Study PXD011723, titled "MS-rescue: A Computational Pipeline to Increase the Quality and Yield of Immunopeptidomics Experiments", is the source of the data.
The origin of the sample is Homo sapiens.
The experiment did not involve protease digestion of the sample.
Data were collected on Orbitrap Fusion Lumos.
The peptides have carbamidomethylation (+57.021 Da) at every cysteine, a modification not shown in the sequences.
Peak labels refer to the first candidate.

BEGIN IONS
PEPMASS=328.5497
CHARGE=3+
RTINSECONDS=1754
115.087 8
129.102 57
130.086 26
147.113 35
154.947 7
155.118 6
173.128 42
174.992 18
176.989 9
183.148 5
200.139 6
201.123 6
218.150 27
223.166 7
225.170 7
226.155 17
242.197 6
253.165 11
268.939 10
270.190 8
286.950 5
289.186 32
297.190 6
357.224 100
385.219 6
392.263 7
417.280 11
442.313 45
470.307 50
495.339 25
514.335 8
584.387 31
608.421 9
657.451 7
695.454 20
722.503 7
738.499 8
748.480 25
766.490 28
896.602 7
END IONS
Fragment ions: 129.102 = y1-18, 130.086 = y1-17, 147.113 = y1, 173.128 = a2, 200.139 = y2-18, 201.123 = b2, 218.150 = y2, 226.155 = internal PK, 242.197 = internal IR-28, 270.190 = internal IR, 289.186 = y3, 297.190 = internal PKA, 357.224 = b3, 392.263 = y7^2, 417.280 = y4, 442.313 = a4, 470.307 = b4, 495.339 = internal RLPK, 514.335 = y5, 695.454 = b6, 738.499 = a7, 748.480 = b7-18, 766.490 = b7, 896.602 = y8
Hits:
1. SIRLPKAAK, probability 0.99
Chemical formula: C44H82N14O11
Theoretical neutral mass: 982.6287 Da
Matched intensity: 80%
Bonds covered: 8 of 8
From protein: Metastasis-associated protein MTA2 (MTA2, O94776)
Protein positions: 496-504
Species: Homo sapiens
Observed mass: 982.627 Da
Residues the ladder does not order: none